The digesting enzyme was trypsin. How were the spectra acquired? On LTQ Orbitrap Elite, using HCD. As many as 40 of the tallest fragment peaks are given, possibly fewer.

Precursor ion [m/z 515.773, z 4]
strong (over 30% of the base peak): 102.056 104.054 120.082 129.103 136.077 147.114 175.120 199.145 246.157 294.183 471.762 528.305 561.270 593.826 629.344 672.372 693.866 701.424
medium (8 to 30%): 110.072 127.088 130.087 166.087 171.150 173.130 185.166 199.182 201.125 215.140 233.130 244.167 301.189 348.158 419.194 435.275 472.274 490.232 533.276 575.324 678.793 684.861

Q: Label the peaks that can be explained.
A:
m/z 175.120: y1
m/z 246.157: y2
m/z 575.324: y5
m/z 672.372: y6
m/z 471.762: y8++
m/z 528.305: y9++
m/z 593.826: y10++
m/z 629.344: y11++
m/z 693.866: y12++
m/z 419.194: b4
m/z 490.232: b5
m/z 561.270: b6
m/z 684.861: y12-H2O++
m/z 533.276: a6
m/z 173.130: int. SL-CO
m/z 201.125: int. SL
m/z 348.158: int. PYS
m/z 102.056: imm(E)
m/z 104.054: imm(M)
m/z 136.077: imm(Y)

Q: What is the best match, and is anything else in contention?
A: APYSAALEAMLNRPSLEAR 0.99

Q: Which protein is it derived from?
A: Acyl-coenzyme A oxidase (POX1-3, Q5AJD9), residues 676 to 694.

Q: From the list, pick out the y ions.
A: y1, y2, y5, y6, y8, y9, y10, y11 and y12.